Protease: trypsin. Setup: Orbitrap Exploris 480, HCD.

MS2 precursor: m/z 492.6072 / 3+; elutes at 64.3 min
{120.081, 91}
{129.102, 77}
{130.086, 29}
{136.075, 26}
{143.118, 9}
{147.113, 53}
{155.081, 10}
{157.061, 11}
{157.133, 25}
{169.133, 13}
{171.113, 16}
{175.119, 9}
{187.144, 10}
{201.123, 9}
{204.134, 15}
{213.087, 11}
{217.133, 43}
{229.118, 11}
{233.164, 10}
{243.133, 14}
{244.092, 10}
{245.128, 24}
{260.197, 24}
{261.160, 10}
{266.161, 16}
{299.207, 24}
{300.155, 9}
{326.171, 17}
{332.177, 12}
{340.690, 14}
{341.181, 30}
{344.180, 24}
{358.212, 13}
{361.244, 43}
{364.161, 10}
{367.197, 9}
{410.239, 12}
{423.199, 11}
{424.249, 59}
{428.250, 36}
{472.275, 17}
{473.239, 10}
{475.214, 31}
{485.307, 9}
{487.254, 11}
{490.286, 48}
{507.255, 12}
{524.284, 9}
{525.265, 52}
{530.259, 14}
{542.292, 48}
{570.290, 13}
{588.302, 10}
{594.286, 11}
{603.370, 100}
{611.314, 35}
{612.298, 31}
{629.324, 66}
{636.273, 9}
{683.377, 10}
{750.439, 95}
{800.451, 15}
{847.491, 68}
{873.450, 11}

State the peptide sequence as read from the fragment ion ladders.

Precursor record: m/z 492.6072 | charge 3+ | neutral mass 1474.800 Da.

y ladder, starting at 19.018 for water plus a proton, read from the C-terminus:
y1 147.113: +128.095 = K
y2 260.197: +113.084 = L/I
y3 361.244: +101.047 = T
y4 490.286: +129.042 = E
y5 603.370: +113.084 = L/I
y6 750.439: +147.069 = F
y7 847.491: +97.052 = P
The whole peptide (MH+) lies 628.32 above the last y ion, matching a gap that this step does not resolve

The b series goes from the N-terminus, and its starting value is a proton (1.007):
b 299.207: +298.200 = a gap that this step does not resolve
b 428.250: +129.043 = E
b 542.292: +114.042 = N
b 629.324: +87.032 = S
b 873.450: +244.126 = a mass that would fit F + P, or L/I + M

Putting the steps together: [gap 298.200]ENSPFLETLK. This is not a full sequence. L = Leu or Ile.

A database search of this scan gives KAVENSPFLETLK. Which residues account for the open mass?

298.200: KAV, 298.200 by calculation
Calculated mass 1474.803 Da; observed 1474.800 Da.

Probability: 99%
Identified fragments: imm(F) = 120.081; y1-H2O = 129.102; y1-NH3 = 130.086; AV-CO internal = 143.118; y1 = 147.113; AV internal = 171.113; VE-CO internal = 201.123; PF-CO internal = 217.133; VE internal = 229.118; FL-CO internal = 233.164; LE internal = 243.133; EN internal = 244.092; PF internal = 245.128; y2 = 260.197; FL internal = 261.160; b3 = 299.207; AVE internal = 300.155; LET-H2O internal = 326.171; LET internal = 344.180; PFL internal = 358.212; y3 = 361.244; b4-H2O = 410.239; y7(2+) = 424.249; b4 = 428.250; y4-H2O = 472.275; PFLE internal = 487.254; y4 = 490.286; b5-H2O = 524.284; b5-NH3 = 525.265; b5 = 542.292; PFLET internal = 588.302; y5 = 603.370; b6-H2O = 611.314; b6-NH3 = 612.298; b6 = 629.324; y6 = 750.439; y7 = 847.491; b8 = 873.450